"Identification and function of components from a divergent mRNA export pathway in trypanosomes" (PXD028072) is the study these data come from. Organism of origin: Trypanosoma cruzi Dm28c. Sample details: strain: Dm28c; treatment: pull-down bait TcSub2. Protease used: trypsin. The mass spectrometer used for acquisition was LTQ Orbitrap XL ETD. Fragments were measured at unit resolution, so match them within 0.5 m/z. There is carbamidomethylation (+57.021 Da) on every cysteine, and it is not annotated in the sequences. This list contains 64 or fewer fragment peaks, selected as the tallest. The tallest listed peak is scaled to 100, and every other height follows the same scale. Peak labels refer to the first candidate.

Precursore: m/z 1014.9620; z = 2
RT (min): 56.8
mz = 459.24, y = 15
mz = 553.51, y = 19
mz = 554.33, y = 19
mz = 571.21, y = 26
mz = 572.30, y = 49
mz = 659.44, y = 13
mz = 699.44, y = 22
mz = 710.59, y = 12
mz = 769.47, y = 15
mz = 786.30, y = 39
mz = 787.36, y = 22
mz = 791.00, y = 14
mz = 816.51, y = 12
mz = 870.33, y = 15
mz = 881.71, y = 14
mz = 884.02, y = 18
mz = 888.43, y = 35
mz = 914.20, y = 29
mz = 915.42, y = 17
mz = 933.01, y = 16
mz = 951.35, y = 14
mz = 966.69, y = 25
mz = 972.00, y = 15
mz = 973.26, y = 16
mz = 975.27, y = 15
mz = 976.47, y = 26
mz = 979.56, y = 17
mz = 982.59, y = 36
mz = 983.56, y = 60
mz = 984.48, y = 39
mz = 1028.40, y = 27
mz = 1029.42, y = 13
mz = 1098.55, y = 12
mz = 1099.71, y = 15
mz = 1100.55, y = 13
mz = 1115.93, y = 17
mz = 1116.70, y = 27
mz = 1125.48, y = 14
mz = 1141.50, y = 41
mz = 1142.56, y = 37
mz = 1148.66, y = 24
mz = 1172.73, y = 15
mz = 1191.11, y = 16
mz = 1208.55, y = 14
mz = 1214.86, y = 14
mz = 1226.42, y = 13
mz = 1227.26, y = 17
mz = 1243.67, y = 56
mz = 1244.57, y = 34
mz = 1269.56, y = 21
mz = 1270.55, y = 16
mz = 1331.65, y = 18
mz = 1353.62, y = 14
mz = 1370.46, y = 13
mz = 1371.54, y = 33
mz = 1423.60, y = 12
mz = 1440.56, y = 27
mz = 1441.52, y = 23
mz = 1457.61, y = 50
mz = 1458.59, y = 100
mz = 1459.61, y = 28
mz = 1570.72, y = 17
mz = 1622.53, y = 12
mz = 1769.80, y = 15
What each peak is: 459.24 (b4); 554.33 (b5-H2O); 571.21 (y4); 572.30 (b5); 659.44 (b6); 786.30 (y6); 787.36 (y6 iso1); 870.33 (b8-H2O); 888.43 (b8); 983.56 (b9-H2O); 984.48 (b9-H2O iso1); 1028.40 (y8); 1029.42 (y8 iso1); 1098.55 (b10-NH3); 1141.50 (y9); 1142.56 (y9 iso1); 1243.67 (b11); 1244.57 (b11 iso1); 1269.56 (y10); 1270.55 (y10 iso1); 1353.62 (y11-NH3); 1370.46 (y11); 1440.56 (y12-NH3); 1441.52 (y12-NH3 iso1); 1457.61 (y12); 1458.59 (b13); 1459.61 (b13 iso1); 1570.72 (y13); 1769.80 (y15-NH3)
Peptide: ELTDISTQLNQSQYM(+15.99)NQ (confident)
Mods: oxidation on M15; Precursor mass error: -0.6 ppm; Matched intensity: 58%; Protein match: RNA helicase (TCDM_04204, V5B1V6); Species: Trypanosoma cruzi